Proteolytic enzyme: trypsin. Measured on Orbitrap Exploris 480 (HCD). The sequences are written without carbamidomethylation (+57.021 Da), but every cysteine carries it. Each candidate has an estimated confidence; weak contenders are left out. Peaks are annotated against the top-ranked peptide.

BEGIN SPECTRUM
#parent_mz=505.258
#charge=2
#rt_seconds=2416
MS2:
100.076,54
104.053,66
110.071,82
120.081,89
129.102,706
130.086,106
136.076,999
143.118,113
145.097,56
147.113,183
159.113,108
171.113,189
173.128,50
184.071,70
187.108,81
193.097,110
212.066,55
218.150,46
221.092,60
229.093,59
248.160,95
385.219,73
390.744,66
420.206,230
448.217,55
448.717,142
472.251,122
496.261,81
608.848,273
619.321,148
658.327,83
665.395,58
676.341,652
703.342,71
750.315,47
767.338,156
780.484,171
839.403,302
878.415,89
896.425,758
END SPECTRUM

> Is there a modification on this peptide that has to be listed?
No, there is none to report.

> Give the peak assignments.
y1 (147.113), y2 (248.160), y3 (385.219), y4 (472.251), y5 (619.321), y6 (676.341), y7 (839.403), y7 2+ (420.206), y8 (896.425), y8 2+ (448.717), b2 (171.113), y1-H2O (129.102), y1-NH3 (130.086), y6-H2O (658.327), y8-H2O (878.415), a2 (143.118), internal GY-CO (193.097), internal GY (221.092), imm. H (110.071), imm. F (120.081), imm. Y (136.076)

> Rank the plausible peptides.
1. LGYGFSHTK: very high

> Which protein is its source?
Uncharacterized protein (DWX27_15705, A0A3E4KYL8, Bacteroides intestinalis), residues 473 to 481; it is shared, with other genes numbering 2.